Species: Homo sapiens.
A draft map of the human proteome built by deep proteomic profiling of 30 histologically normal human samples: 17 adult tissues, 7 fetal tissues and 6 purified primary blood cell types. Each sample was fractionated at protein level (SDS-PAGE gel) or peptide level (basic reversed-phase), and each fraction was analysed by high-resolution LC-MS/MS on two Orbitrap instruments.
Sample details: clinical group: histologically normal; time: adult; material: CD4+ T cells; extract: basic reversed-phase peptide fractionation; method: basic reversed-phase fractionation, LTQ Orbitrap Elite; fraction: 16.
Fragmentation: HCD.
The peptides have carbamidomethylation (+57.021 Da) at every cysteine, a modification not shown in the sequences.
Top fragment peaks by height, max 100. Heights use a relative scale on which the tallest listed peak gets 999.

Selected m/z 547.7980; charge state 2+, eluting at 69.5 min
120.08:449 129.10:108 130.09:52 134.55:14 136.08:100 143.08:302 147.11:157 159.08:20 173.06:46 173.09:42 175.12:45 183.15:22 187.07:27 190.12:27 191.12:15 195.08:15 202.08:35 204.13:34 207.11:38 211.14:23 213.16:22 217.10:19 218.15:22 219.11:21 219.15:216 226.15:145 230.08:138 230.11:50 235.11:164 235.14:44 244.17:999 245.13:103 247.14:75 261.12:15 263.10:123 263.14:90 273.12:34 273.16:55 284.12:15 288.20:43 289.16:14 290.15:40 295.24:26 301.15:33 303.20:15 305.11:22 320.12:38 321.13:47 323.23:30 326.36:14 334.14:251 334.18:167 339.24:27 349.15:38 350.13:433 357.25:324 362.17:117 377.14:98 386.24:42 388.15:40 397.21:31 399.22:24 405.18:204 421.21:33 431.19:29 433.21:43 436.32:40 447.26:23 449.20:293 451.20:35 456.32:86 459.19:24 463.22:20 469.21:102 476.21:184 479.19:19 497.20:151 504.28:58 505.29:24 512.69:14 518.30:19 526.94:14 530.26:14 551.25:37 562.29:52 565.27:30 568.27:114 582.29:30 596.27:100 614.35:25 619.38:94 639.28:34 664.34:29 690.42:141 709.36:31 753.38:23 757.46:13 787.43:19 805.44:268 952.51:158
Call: [Carbamyl]-VFDAYVLPK [very strong]
Molecular formula: C53H79N11O14
Theoretical neutral mass: 1093.5808 Da
Error: +0.6 ppm
Residues the ladder does not order: none
Marked peaks: y2 at 244.17, Imm-F at 120.08, internal DAY at 350.13, y3 at 357.25, b1 at 143.08, internal DAYV at 449.20, y7 at 805.44, internal FDA at 334.14, b3 at 405.18, b4 at 476.21, internal AYV at 334.18, internal AY at 235.11, y8 at 952.51, y1 at 147.11, internal FDAY at 497.20, y2-H2O at 226.15, y6 at 690.42, internal FD at 263.10, y1-H2O at 129.10, Imm-Y at 136.08, y5 at 619.38, internal YV at 263.14, y4 at 456.32, y1-NH3 at 130.09, internal YV-CO at 235.14, b2 at 290.15, internal AY-CO at 207.11, b5 at 639.28, internal DA at 187.07, y3-H2O at 339.24, internal LP at 211.14, internal AYVL at 447.26, internal VL at 213.16, internal LP-CO at 183.15, internal DA-CO at 159.08, y7-H2O at 787.43